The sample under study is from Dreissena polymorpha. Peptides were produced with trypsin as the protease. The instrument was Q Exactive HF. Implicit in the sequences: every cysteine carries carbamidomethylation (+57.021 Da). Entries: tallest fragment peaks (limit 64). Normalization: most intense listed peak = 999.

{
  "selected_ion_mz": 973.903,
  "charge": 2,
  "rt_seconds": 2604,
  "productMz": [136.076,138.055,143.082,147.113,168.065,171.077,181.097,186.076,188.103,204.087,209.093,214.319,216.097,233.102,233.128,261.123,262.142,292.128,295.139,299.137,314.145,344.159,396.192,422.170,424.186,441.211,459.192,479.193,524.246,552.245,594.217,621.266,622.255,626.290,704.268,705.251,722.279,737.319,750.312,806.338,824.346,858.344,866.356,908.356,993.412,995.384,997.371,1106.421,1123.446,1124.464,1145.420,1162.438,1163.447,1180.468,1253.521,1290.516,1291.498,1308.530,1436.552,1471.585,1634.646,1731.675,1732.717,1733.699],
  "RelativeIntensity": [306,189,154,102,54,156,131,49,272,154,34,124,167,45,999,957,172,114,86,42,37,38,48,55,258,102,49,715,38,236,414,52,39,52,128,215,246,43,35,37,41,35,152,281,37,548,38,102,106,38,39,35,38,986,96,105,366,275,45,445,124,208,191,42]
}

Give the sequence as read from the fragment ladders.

Given a precursor m/z of 973.903 and a charge of 2+, the neutral mass equals 1945.791 Da.

y-ion series, C-terminus onward, starting at 19.018 (water plus a proton):
y1 147.113: +128.095 = K
y2 262.142: +115.029 = D
y3 422.170: +160.028 = C(+57.02)
y4 479.193: +57.023 = G
y5 594.217: +115.024 = D
y6 722.279: +128.062 = Q
y7 908.356: +186.077 = W
y8 995.384: +87.028 = S
y9 1123.446: +128.062 = Q
y10 1180.468: +57.022 = G
y11 1308.530: +128.062 = Q
y12 1471.585: +163.055 = Y
y13 1634.646: +163.061 = Y
MH+ minus the last y ion: 312.15 = residues left unassigned

b ladder as read from the N-terminus, with a proton (1.007) as the base:
b2 216.097: +215.090 = possibly N + T, or Q + S
b? 824.346: +608.249 = residues left unassigned

From b 216.097, y 1634.646 and the neutral mass: 97.06 = P

Partial sequence: <215.090>PYYQGQSWQDGCDK.

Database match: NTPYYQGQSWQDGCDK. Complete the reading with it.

NT weighs 215.091, for the gap of 215.090.
Peptide mass: 1945.790 Da (calculated).

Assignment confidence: 99%
Marked peaks: 233.128: int. PY-CO | 1180.468: y10 | 261.123: int. PY | 479.193: y4 | 995.384: y8 | 1471.585: y12 | 594.217: y5 | 1291.498: y11-NH3 | 136.076: imm. Y | 908.356: y7 | 1308.530: y11 | 188.103: a2 | 424.186: int. PYY | 722.279: y6 | 552.245: int. PYYQ | 705.251: y6-NH3 | 1731.675: y14 | 262.142: y2 | 216.097: b2 | 866.356: y14++ | 704.268: y6-H2O | 1634.646: y13 | 292.128: int. YQ | 1123.446: y9 | 1290.516: y11-H2O | 147.113: y1 | 1106.421: y9-NH3 | 295.139: b3-H2O | 422.170: y3 | 621.266: b5-H2O | 459.192: b4-NH3 | 824.346: b7 | 622.255: b5-NH3 | 1163.447: y10-NH3 | 314.145: int. QGQ | 806.338: b7-H2O | 1162.438: y10-H2O | 750.312: b6-NH3